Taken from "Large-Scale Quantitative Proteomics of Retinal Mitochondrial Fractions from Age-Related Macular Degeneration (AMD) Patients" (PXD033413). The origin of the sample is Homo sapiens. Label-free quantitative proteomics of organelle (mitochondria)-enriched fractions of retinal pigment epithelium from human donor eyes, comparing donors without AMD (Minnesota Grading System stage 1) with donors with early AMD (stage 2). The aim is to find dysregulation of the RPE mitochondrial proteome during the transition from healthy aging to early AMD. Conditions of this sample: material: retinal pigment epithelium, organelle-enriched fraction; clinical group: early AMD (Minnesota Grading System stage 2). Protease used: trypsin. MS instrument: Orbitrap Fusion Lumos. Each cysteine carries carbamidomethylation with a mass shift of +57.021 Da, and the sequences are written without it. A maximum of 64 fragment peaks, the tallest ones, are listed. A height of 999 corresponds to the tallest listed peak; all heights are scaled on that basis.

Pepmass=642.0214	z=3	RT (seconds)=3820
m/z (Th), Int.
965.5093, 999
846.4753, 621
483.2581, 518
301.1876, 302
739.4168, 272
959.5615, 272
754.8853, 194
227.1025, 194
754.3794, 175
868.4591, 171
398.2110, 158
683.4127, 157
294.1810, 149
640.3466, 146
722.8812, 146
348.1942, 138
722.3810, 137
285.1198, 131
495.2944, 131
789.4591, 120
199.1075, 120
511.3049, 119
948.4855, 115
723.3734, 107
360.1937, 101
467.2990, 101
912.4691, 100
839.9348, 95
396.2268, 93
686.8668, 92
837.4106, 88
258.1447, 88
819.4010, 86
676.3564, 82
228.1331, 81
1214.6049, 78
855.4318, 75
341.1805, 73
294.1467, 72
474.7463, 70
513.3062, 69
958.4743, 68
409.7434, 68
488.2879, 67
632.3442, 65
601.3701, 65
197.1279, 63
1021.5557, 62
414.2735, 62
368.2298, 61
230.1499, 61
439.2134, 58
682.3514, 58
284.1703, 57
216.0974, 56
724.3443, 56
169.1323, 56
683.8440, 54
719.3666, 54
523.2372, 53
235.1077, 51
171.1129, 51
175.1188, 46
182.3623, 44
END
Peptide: GISTKPVYIPEVELNHK (high, 99%)
Elemental formula: C88H142N22O26; Monoisotopic mass: 1923.0466 Da; Bond coverage: 11 of 16; Protein: E3 ubiquitin/ISG15 ligase TRIM25 (TRIM25, Q14258); Order not shown by the fragments: G1-I2, T4-V7, H16-K17
Fragment assignments: 284.17 [y2] | 398.21 [y3] | 511.30 [y4] | 640.35 [y5] | 739.42 [y6] | 868.46 [y7] | 965.51 [y8] | 483.26 [y8++] | 171.11 [b2] | 258.14 [b3] | 683.41 [b7] | 846.48 [b8] | 959.56 [b9] | 722.38 [y6-NH3] | 948.49 [y8-NH3] | 474.75 [y8-NH3++] | 341.18 [b4-H2O] | 230.15 [a3] | 169.13 [internal PV-CO] | 197.13 [internal PV] | 199.11 [internal PE-CO] | 227.10 [internal PE] | 228.13 [internal LN] | 360.19 [internal PVY] | 488.29 [internal KPVY]